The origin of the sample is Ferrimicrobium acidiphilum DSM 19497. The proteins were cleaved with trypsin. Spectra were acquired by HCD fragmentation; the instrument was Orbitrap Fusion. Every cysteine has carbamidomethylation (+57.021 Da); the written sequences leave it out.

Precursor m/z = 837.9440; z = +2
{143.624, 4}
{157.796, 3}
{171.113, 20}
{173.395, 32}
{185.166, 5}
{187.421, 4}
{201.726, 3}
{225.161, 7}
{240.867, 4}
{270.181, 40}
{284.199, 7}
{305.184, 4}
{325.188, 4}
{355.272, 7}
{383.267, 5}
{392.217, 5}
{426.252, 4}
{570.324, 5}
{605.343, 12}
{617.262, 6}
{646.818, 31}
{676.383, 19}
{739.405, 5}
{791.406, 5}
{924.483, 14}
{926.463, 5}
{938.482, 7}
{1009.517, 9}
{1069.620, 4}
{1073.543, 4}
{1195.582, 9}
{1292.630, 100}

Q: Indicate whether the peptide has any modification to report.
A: None to report.

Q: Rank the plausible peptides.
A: VAVIPGEAFDAPGYLR (confidence 99%)

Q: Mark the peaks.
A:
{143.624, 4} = ?
{157.796, 3} = ?
{171.113, 20} = b(2)
{173.395, 32} = ?
{185.166, 5} = ?
{187.421, 4} = ?
{201.726, 3} = ?
{225.161, 7} = ?
{240.867, 4} = ?
{270.181, 40} = b(3)
{284.199, 7} = internal-AVI
{305.184, 4} = ?
{325.188, 4} = ?
{355.272, 7} = a(4)
{383.267, 5} = b(4)
{392.217, 5} = ?
{426.252, 4} = ?
{570.324, 5} = ?
{605.343, 12} = y(5)
{617.262, 6} = internal-PGEAFD
{646.818, 31} = y(12)++
{676.383, 19} = y(6)
{739.405, 5} = ?
{791.406, 5} = y(7)
{924.483, 14} = ?
{926.463, 5} = ?
{938.482, 7} = y(8)
{1009.517, 9} = y(9)
{1069.620, 4} = ?
{1073.543, 4} = ?
{1195.582, 9} = y(11)
{1292.630, 100} = y(12)